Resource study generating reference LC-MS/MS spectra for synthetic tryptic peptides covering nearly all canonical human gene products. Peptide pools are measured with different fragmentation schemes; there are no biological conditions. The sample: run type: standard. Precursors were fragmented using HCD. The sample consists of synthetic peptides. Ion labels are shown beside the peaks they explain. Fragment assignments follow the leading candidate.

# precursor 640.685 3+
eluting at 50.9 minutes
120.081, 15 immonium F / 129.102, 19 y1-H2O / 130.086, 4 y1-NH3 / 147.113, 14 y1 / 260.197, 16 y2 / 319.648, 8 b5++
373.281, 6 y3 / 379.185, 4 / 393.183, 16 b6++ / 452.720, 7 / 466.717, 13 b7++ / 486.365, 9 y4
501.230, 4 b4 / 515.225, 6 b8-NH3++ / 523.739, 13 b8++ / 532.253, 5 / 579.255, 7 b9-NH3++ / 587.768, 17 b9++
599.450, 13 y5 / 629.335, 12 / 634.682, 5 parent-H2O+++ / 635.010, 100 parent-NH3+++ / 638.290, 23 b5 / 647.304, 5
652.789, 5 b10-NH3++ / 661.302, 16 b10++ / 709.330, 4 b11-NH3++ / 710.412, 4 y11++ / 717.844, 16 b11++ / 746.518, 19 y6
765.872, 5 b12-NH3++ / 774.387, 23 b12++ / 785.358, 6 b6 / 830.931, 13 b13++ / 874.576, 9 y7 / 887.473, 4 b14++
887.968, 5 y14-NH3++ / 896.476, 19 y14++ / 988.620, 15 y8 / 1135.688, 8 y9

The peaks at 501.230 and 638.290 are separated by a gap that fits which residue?
The observed gap, 137.060, agrees with the residue mass of histidine (H), 137.059.

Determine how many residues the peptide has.
Length: 15 residues.

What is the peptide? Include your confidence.
KDQEHFFNQFILILK
Confidence: 99%

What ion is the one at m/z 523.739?
m/z 523.739 = b8++; the first 8 residues (KDQEHFFN), charge 2+.

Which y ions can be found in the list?
y1, y2, y3, y4, y5, y6, y7, y8, y9, y11 and y14.

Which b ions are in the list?
b4, b5, b6, b7, b8, b9, b10, b11, b12, b13 and b14.

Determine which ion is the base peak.
Peak m/z 635.010 -> parent-NH3+++: the whole peptide after loss of ammonia.